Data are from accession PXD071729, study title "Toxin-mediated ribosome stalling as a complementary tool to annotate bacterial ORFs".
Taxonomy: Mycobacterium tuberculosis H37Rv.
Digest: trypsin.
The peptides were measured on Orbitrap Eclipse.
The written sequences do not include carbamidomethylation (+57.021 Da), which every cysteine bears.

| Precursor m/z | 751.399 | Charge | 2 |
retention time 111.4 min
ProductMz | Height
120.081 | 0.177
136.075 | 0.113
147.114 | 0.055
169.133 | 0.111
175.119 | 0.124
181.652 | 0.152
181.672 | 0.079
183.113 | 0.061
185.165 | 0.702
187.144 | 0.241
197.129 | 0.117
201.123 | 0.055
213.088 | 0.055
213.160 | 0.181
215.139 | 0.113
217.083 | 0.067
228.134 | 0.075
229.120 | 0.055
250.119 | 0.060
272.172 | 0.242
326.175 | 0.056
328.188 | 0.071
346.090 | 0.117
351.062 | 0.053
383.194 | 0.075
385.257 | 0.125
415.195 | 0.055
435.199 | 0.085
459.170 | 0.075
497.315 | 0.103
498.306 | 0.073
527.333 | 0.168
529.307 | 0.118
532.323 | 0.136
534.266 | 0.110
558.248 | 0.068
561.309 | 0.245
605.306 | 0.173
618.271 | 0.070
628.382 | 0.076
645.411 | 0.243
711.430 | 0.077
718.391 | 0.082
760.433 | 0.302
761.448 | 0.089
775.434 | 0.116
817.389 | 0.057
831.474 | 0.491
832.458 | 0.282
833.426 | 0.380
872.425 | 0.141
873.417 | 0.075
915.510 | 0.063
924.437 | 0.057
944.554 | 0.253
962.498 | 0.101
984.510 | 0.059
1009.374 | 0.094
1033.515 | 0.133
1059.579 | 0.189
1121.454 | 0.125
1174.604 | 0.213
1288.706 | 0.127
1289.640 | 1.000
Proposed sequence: LVDDDLADLFLPR 99%
Mods: none
Formula: C68H108N16O22
Matched intensity: 51%
Bonds covered: 11 of 12
Protein: S-adenosyl-L-methionine-dependent methyltransferase (Rv2751, I6YEA3)
Order taken from the database: L1-V2
Annotated peaks:
y_11: 1289.640
a_2: 185.165
y_7: 831.474
y_6: 760.433
y_8: 944.554
y_5: 645.411
y_2: 272.172
y_10: 1174.604
y_9: 1059.579
b_2: 213.160
Imm-F: 120.081
y_4: 532.323
y_3: 385.257
y_1: 175.119
internal DDD: 346.090
y_5-NH3: 628.382
internal DDDL: 459.170
b_3: 328.188
b_5: 558.248
internal DL: 229.120
internal DL-CO: 201.123